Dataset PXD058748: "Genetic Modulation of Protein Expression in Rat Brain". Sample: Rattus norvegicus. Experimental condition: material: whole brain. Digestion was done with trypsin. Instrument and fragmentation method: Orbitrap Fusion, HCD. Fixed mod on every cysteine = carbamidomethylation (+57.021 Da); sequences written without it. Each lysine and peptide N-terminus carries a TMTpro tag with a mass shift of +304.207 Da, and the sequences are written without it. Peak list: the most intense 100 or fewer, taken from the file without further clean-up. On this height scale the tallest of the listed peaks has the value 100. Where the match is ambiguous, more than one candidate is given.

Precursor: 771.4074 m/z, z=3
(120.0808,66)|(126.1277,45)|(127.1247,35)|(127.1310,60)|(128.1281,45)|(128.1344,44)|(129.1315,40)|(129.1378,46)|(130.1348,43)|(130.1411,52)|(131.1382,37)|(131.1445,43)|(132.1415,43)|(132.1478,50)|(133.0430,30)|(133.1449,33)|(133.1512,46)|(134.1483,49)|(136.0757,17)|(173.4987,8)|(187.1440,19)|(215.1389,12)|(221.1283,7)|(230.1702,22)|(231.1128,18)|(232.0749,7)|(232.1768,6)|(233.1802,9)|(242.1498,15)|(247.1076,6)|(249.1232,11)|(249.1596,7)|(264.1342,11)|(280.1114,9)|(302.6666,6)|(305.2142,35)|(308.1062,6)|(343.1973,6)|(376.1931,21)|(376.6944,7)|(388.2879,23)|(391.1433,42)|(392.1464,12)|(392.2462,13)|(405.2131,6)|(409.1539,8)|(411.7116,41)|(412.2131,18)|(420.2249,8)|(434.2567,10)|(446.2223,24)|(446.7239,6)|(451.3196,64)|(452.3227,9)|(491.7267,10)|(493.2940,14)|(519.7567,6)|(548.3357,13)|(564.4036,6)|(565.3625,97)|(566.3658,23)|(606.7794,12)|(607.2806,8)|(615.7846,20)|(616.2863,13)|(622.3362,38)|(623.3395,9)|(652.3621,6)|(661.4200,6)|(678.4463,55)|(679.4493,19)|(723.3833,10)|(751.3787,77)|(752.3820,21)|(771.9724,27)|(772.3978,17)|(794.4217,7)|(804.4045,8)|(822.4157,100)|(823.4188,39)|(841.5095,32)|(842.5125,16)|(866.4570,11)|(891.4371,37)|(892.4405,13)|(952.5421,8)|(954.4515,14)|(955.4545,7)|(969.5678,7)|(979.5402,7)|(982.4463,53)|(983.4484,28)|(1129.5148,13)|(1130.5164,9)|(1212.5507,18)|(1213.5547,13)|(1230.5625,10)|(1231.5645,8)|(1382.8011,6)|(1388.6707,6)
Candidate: STEEACFTLQYLNK (99%)
Modifications: only the fixed ones | Elemental formula: C90[13C]14H164N20[15N]4O32S | Calculated mass: 2311.2015 Da | Error: -0.5 ppm | Species: Rattus norvegicus
Identified fragments:
ion	m/z
immonium F	120.08
reporter ion	126.13
reporter ion	127.12
reporter ion	127.13
reporter ion	128.13
reporter ion	128.13
reporter ion	129.13
reporter ion	129.14
reporter ion	130.13
reporter ion	130.14
reporter ion	131.14
reporter ion	131.14
reporter ion	132.14
reporter ion	132.15
immonium C(cam)	133.04
reporter ion	133.14
reporter ion	133.15
reporter ion	134.15
immonium Y	136.08
int TL-28	187.14
int TL	215.14
int FT-28	221.13
int FT-18	231.11
int AC	232.07
int LQ	242.15
int FT	249.12
int CF-28	280.11
whole tag	305.21
int CF	308.11
int TLQ	343.20
int CFT-18	391.14
int CFT-18 13C	392.15
b1	392.25
int LQY	405.21
int CFT	409.15
y1	451.32
y1 13C	452.32
b2	493.29
y2-17	548.34
y2	565.36
y2 13C	566.37
b3	622.34
b3 13C	623.34
y3-17	661.42
y3	678.45
y3 13C	679.45
a4	723.38
b4	751.38
b4 13C	752.38
a5	794.42
b5-18	804.40
b5	822.42
b5 13C	823.42
y4	841.51
y4 13C	842.51
y5-17	952.54
a6	954.45
a6 13C	955.45
y5	969.57
b6	982.45
b6 13C	983.45
b7	1129.51
b7 13C	1130.52
b8-18	1212.55
b8-18 13C	1213.55
b8	1230.56
b8 13C	1231.56